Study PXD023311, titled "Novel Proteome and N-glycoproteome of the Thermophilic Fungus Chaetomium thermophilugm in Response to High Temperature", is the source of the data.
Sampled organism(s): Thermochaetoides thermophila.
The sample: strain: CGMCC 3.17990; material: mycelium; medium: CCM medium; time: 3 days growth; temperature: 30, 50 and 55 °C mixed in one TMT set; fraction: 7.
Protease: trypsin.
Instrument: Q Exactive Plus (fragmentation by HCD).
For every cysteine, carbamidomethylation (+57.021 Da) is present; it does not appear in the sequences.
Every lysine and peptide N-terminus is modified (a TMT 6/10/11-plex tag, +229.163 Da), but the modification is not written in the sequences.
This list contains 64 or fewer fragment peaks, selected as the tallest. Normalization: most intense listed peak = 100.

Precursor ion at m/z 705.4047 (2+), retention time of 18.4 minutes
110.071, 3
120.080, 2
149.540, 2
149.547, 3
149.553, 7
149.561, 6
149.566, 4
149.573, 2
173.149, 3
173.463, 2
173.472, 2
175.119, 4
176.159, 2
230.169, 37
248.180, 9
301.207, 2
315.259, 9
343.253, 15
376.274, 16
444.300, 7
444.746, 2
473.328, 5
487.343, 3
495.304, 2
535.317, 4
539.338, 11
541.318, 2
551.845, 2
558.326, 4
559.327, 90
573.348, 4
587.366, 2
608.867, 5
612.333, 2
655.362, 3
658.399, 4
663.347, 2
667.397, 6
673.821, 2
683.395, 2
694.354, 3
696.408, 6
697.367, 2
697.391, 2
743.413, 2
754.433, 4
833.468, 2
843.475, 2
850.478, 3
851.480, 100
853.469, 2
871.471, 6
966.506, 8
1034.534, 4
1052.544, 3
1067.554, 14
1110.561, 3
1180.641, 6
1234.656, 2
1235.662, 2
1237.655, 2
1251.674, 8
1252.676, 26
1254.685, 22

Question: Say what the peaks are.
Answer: y(5) (851.480), b(3) (559.327), cleaved tag (230.169), y(1) (376.274), b(1) (343.253), y(7) (1067.554), y(2) (539.338), a(1) (315.259), y(6) (966.506), b(2) (444.300), b(6) (871.471), y(3) (667.397), b(7) (1034.534), y(4) (754.433), b(5) (743.413), y(5)-H2O (833.468), a(6) (843.475), b(3)-H2O (541.318)

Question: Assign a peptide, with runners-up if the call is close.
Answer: LTDPSQYK
Reliability: very high, 99%

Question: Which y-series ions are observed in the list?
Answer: y1, y2, y3, y4, y5, y6 and y7.

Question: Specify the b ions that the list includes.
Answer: b1, b2, b3, b5, b6 and b7.

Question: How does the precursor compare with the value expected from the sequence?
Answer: The m/z calculates to 705.4057, so the error is -1.4 ppm.